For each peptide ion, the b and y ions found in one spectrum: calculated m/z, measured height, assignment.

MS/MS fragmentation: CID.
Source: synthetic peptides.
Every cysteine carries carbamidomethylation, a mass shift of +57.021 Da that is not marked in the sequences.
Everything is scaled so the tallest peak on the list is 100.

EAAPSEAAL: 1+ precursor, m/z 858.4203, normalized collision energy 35
	403.219 <2> "y_4+"
	456.209 <26> "b_5+"
	585.251 <18> "b_6+"
	587.304 <100> "y_6+"
	656.289 <38> "b_7+"
	658.341 <31> "y_7+"
	727.326 <72> "b_8+"

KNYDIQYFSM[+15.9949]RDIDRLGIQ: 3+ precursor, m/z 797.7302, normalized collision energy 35
	521.235 <6> "b_4+"
	543.307 <1> "y_9++"
	586.367 <18> "y_5+"
	634.320 <3> "b_5+"
	660.340 <3> "y_11++"
	701.394 <3> "y_6+"
	733.875 <7> "y_12++"
	762.378 <3> "b_6+"
	789.356 <4> "b_12++"
	814.478 <4> "y_7+"
	815.406 <9> "y_13++"
	879.436 <13> "y_14++"
	903.412 <21> "b_14++"
	929.505 <1> "y_8+"
	935.978 <30> "y_15++"
	993.491 <19> "y_16++"
	1066.515 <4> "b_17++"
	1072.510 <1> "b_8+"
	1075.023 <36> "y_17++"
	1123.057 <4> "b_18++"
	1132.044 <100> "y_18++"

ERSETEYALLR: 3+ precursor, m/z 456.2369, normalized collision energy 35
	175.119 <8> "y_1+"
	201.147 <3> "y_3++"
	236.666 <9> "y_4++"
	286.151 <2> "b_2+"
	288.203 <44> "y_2+"
	302.140 <5> "b_5++"
	318.197 <97> "y_5++"
	366.662 <48> "b_6++"
	373.183 <3> "b_3+"
	382.719 <8> "y_6++"
	401.287 <100> "y_3+"
	433.243 <7> "y_7++"
	448.193 <64> "b_7++"
	472.324 <95> "y_4+"
	483.712 <45> "b_8++"
	502.226 <6> "b_4+"
	540.254 <41> "b_9++"
	541.280 <5> "y_9++"
	596.796 <15> "b_10++"
	603.273 <11> "b_5+"
	619.330 <1> "y_10++"
	635.388 <80> "y_5+"
	732.316 <50> "b_6+"
	764.430 <5> "y_6+"
	895.379 <5> "b_7+"
	966.416 <4> "b_8+"

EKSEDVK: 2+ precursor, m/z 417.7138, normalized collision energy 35
	147.113 <8> "y_1+"
	246.181 <100> "y_2+"
	258.145 <2> "b_2+"
	344.661 <2> "b_6++"
	353.193 <7> "y_6++"
	361.208 <6> "y_3+"
	474.219 <3> "b_4+"
	490.251 <4> "y_4+"
	577.283 <18> "y_5+"
	589.246 <66> "b_5+"
	688.315 <3> "b_6+"
	705.378 <3> "y_6+"

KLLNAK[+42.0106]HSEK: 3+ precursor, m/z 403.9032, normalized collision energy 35
	147.113 <10> "y_1+"
	242.186 <3> "b_2+"
	250.627 <5> "y_4++"
	276.155 <2> "y_2+"
	335.680 <2> "y_5++"
	355.270 <6> "b_3+"
	355.732 <3> "b_6++"
	363.187 <12> "y_3+"
	371.198 <8> "y_6++"
	424.261 <7> "b_7++"
	428.220 <11> "y_7++"
	467.777 <5> "b_8++"
	469.313 <3> "b_4+"
	484.762 <45> "y_8++"
	500.246 <12> "y_4+"
	532.298 <47> "b_9++"
	540.350 <15> "b_5+"
	541.304 <100> "y_9++"
	670.352 <1> "y_5+"
	710.456 <3> "b_6+"
	741.389 <2> "y_6+"
	855.432 <3> "y_7+"

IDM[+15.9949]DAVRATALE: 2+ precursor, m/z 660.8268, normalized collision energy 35
	229.118 <1> "b_2+"
	261.145 <24> "y_2+"
	332.182 <9> "y_3+"
	376.154 <4> "b_3+"
	409.197 <2> "b_7++"
	433.229 <7> "y_4+"
	444.716 <2> "b_8++"
	473.254 <5> "y_9++"
	491.181 <6> "b_4+"
	495.240 <9> "b_9++"
	504.266 <7> "y_5+"
	530.758 <62> "b_10++"
	546.771 <11> "y_10++"
	562.218 <8> "b_5+"
	587.300 <100> "b_11++"
	604.285 <5> "y_11++"
	759.436 <15> "y_7+"
	817.387 <16> "b_7+"
	830.473 <7> "y_8+"
	888.424 <17> "b_8+"
	945.500 <12> "y_9+"
	989.472 <45> "b_9+"
	1060.509 <87> "b_10+"
	1092.535 <3> "y_10+"
	1173.593 <16> "b_11+"
	1207.562 <2> "y_11+"

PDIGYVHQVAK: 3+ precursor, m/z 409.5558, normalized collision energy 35
	147.113 <12> "y_1+"
	213.087 <45> "b_2+"
	218.150 <6> "y_2+"
	291.672 <30> "y_5++"
	317.218 <7> "y_3+"
	326.171 <10> "b_3+"
	341.206 <13> "y_6++"
	383.193 <3> "b_4+"
	391.695 <21> "b_7++"
	422.737 <12> "y_7++"
	445.277 <21> "y_4+"
	451.248 <92> "y_8++"
	455.725 <29> "b_8++"
	505.259 <16> "b_9++"
	507.790 <100> "y_9++"
	540.777 <22> "b_10++"
	546.256 <17> "b_5+"
	565.304 <79> "y_10++"
	582.336 <37> "y_5+"
	645.324 <9> "b_6+"
	681.404 <12> "y_6+"
	782.383 <3> "b_7+"
	844.468 <3> "y_7+"
	901.489 <10> "y_8+"
	910.442 <1> "b_8+"

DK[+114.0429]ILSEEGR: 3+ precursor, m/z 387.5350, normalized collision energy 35
	175.119 <16> "y_1+"
	181.095 <2> "y_3++"
	232.140 <28> "y_2+"
	236.132 <12> "b_3++"
	245.616 <11> "y_4++"
	289.132 <71> "y_5++"
	292.674 <66> "b_4++"
	336.190 <47> "b_5++"
	345.674 <74> "y_6++"
	358.172 <40> "b_2+"
	361.183 <61> "y_3+"
	400.711 <26> "b_6++"
	402.217 <30> "y_7++"
	465.232 <56> "b_7++"
	471.256 <86> "b_3+"
	490.226 <44> "y_4+"
	493.743 <3> "b_8++"
	523.285 <47> "y_8++"
	577.258 <100> "y_5+"
	584.340 <40> "b_4+"
	671.372 <7> "b_5+"
	690.342 <9> "y_6+"
	800.415 <3> "b_6+"